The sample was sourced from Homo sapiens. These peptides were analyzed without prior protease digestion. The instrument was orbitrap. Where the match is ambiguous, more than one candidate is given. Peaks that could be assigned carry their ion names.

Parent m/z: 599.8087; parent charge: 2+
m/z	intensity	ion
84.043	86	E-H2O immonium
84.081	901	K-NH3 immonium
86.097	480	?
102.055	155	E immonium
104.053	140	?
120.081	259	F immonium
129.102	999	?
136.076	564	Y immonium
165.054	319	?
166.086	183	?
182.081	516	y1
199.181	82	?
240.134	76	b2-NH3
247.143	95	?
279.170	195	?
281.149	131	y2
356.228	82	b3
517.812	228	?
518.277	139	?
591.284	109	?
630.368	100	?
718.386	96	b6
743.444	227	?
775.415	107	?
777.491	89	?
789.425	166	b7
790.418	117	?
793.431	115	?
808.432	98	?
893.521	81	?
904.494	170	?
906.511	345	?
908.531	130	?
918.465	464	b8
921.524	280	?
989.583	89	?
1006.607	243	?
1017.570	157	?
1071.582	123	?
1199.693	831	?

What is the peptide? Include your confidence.
KQVFTNAEVY
Posterior probability: 99%